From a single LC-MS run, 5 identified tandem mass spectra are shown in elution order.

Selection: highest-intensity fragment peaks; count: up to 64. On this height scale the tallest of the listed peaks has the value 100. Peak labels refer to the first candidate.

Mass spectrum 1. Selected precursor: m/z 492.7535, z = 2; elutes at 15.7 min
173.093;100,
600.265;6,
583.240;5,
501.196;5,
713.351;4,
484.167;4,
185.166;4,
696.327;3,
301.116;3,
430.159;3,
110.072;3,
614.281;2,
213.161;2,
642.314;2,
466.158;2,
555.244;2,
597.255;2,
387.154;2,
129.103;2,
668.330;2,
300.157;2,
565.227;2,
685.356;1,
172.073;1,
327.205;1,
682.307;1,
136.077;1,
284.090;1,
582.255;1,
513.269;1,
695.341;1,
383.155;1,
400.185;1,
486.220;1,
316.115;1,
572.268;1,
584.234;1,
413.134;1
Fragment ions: y2 at 173.093; b7 at 713.351; a2 at 185.166; b7-NH3 at 696.327; int. NGE at 301.116; int. NGEE at 430.159; b2 at 213.161; b6 at 642.314; int. GEEA at 387.154; int. EAV at 300.157; a7 at 685.356; int. NG at 172.073; b3 at 327.205; b5 at 513.269; b7-H2O at 695.341; int. VNGE at 400.185; int. GEE at 316.115
Sequences that fit:
1) IVNGEEAVPG	probable, 90%

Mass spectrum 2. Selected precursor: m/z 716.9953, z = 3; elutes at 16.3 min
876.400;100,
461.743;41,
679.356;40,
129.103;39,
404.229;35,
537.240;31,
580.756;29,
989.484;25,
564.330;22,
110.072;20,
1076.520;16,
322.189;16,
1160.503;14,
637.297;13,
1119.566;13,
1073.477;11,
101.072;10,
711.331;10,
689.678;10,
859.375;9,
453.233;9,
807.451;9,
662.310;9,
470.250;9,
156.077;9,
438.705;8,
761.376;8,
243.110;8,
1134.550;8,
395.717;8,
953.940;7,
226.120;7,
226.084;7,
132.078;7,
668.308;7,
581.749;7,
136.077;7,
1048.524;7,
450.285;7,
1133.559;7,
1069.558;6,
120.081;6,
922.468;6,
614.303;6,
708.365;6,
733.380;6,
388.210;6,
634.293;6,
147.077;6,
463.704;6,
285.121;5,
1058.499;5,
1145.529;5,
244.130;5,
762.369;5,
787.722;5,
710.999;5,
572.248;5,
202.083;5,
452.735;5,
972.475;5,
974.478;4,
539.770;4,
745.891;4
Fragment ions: b8 at 876.400; y7^2+ at 461.743; y5 at 679.356; y6^2+ at 404.229; y8^2+ at 537.240; y9^2+ at 580.756; b9 at 989.484; y4 at 564.330; b10 at 1076.520; y2 at 322.189; y9 at 1160.503; y10^2+ at 637.297; y8 at 1073.477; immonium Q at 101.072; precursor-H2O^3+ isotope at 711.331; b8-NH3 at 859.375; y6 at 807.451; b4 at 470.250; b8^2+ at 438.705; b7 at 761.376; b2 at 243.110; y6-NH3^2+ at 395.717; y16^2+ at 953.940; b2-NH3 at 226.084; a10 at 1048.524; y3 at 450.285; immonium F at 120.081; b6 at 614.303; a7 at 733.380; b10-H2O at 1058.499; int. DK at 244.130; b7 isotope at 762.369; precursor-H2O^3+ at 710.999; y9-NH3^2+ at 572.248; y7-H2O^2+ at 452.735
Sequences that fit:
1) NQARGSFDISC[Trioxidation]DKDNKRF	probable, 90%

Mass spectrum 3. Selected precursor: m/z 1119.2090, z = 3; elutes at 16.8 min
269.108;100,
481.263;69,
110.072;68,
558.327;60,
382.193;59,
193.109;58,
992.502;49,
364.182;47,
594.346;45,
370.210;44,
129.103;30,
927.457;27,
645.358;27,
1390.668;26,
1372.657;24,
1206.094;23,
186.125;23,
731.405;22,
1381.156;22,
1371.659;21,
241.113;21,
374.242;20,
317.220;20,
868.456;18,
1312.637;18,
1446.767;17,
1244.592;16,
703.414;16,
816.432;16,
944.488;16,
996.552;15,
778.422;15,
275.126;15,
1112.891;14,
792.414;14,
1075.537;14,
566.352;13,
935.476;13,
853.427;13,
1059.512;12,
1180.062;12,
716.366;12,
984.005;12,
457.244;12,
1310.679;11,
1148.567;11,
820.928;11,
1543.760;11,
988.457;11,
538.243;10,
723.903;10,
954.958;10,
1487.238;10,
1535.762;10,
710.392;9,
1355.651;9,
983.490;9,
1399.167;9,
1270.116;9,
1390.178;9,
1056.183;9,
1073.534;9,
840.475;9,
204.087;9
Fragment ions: b2 at 269.108; b4 at 481.263; immonium H at 110.072; y6 at 558.327; b3 at 382.193; b18^2+ at 992.502; b3-H2O at 364.182; b5 at 594.346; int. PSGK at 370.210; y10-NH3 at 927.457; y7 at 645.358; b26-NH3^2+ at 1390.668; y27-NH3^2+ at 1372.657; b22^2+ at 1206.094; int. KG at 186.125; b6 at 731.405; y27^2+ at 1381.156; y14 at 1371.659; a2 at 241.113; y4 at 374.242; y3 at 317.220; b7 at 868.456; y26^2+ at 1312.637; b13 at 1446.767; a6 at 703.414; y9 at 816.432; y10 at 944.488; b8 at 996.552; int. HH at 275.126; precursor-H2O^3+ at 1112.891; b14^2+ at 792.414; b20-H2O^2+ at 1075.537; a5 at 566.352; b17^2+ at 935.476; y11 at 1059.512; y24^2+ at 1180.062; b18-H2O^2+ isotope at 984.005; b21^2+ at 1148.567; b15^2+ at 820.928; y30^2+ at 1543.760; y19^2+ at 954.958; y29^2+ at 1487.238; b25^2+ at 1355.651; b18-H2O^2+ at 983.490; b26^2+ at 1399.167; b23^2+ at 1270.116; b26-H2O^2+ at 1390.178; a7 at 840.475
Sequences that fit:
1) HMIVIHHKGGQAHHGTQNPSQDQGNSPSGKGL via the M+1 peak	probable, 90%

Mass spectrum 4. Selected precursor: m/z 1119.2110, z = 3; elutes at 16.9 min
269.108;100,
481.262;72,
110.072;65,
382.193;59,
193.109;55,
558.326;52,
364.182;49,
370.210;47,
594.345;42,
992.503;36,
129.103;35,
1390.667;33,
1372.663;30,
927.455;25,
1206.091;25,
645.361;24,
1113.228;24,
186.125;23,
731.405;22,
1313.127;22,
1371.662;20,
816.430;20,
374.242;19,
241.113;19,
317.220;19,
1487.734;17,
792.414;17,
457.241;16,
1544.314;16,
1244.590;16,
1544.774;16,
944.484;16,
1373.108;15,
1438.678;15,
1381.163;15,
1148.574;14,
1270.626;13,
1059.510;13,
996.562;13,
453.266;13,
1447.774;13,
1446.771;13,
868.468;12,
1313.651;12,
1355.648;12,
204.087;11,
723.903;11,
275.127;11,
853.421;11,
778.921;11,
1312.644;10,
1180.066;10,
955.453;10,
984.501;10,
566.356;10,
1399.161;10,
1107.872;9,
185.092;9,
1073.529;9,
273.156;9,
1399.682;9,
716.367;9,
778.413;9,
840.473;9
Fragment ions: b2 at 269.108; b4 at 481.262; immonium H at 110.072; b3 at 382.193; y6 at 558.326; b3-H2O at 364.182; int. PSGK at 370.210; b5 at 594.345; b18^2+ at 992.503; b26-NH3^2+ at 1390.667; y14 isotope at 1372.663; y10-NH3 at 927.455; b22^2+ at 1206.091; y7 at 645.361; int. KG at 186.125; b6 at 731.405; y26^2+ isotope at 1313.127; y14 at 1371.662; y9 at 816.430; y4 at 374.242; a2 at 241.113; y3 at 317.220; b14^2+ at 792.414; y10 at 944.484; b27-H2O^2+ at 1438.678; y27^2+ at 1381.163; b21^2+ at 1148.574; y11 at 1059.510; b8 at 996.562; a4 at 453.266; b13 isotope at 1447.774; b13 at 1446.771; b7 at 868.468; b25^2+ at 1355.648; int. HH at 275.127; y26^2+ at 1312.644; y24^2+ at 1180.066; a5 at 566.356; b26^2+ at 1399.161; int. PS at 185.092; int. SGK at 273.156; b26^2+ isotope at 1399.682; a7 at 840.473
Sequences that fit:
1) HMIVIHHKGGQAHHGTQNPSQDQGNSPSGKGL via the M+1 peak	probable, 90%

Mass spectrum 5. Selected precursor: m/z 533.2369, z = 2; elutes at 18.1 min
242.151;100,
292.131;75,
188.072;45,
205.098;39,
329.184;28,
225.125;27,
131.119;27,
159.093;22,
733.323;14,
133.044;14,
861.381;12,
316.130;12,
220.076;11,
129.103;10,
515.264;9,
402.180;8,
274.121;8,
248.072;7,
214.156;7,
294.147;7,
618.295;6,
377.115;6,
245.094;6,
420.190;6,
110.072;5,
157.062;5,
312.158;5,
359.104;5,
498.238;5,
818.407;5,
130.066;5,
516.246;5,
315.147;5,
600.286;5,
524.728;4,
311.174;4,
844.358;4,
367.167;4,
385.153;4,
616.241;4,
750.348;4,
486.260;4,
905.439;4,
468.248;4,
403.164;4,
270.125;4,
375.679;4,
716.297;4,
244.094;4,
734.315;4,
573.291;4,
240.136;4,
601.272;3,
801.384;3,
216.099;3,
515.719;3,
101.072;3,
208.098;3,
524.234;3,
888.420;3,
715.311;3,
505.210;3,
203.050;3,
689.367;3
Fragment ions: y1 at 205.098; immonium W at 159.093; b6 at 733.323; a1 at 133.044; b7 at 861.381; y2-NH3 at 316.130; a2 at 220.076; b2 at 248.072; b5 at 618.295; b3 at 377.115; b3-H2O at 359.104; y6 at 818.407; y2-H2O at 315.147; b5-H2O at 600.286; precursor-NH3^2+ at 524.728; b7-NH3 at 844.358; b6^2+ at 367.167; int. EKLD at 486.260; y7 at 905.439; b6-NH3 at 716.297; b6 isotope at 734.315; b5-NH3 at 601.272; y6-NH3 at 801.384; immonium Q at 101.072; precursor-H2O^2+ at 524.234; y7-NH3 at 888.420; b6-H2O at 715.311; b4 at 505.210; y5 at 689.367
Sequences that fit:
1) C[Carbamidomethyl]SEKLDQW	secure, 99%

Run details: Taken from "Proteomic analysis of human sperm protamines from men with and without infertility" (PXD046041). The sample was prepared from Homo sapiens. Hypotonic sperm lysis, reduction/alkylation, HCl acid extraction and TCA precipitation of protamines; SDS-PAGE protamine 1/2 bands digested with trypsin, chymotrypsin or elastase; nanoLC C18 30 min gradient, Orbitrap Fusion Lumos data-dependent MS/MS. Recorded for this sample: material: sperm; extract: acid-extracted protamines, gel bands of protamine 1 and 2. The protease here was chymotrypsin. Mass spectrometer used: Orbitrap Fusion Lumos.